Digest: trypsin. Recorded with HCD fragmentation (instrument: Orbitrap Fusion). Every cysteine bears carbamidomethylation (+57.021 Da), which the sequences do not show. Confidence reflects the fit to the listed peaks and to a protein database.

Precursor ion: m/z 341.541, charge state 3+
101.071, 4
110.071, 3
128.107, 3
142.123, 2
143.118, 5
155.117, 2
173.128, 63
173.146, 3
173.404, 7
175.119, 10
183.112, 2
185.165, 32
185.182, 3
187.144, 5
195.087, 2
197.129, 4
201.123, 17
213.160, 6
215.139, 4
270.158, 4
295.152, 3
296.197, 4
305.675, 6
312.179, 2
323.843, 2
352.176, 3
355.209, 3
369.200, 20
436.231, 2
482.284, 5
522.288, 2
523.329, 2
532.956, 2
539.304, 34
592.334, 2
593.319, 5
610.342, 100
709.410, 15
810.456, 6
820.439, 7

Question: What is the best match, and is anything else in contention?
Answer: VLTVAGLGHR
Chance of being right: 0.99

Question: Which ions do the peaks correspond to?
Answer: 110.071 is imm. H, 173.128 is internal TV-CO, 175.119 is y1, 183.112 is internal TV-H2O, 185.165 is a2, 187.144 is internal LT-CO, 195.087 is internal GH, 197.129 is internal LT-H2O, 201.123 is internal TV, 213.160 is b2, 215.139 is internal LT, 270.158 is y5²⁺, 295.152 is y2-NH3, 296.197 is b3-H2O, 305.675 is y6²⁺, 312.179 is y2, 352.176 is y3-NH3, 355.209 is y7²⁺, 369.200 is y3, 482.284 is y4, 523.329 is b6-H2O, 539.304 is y5, 593.319 is y6-NH3, 610.342 is y6, 709.410 is y7, 810.456 is y8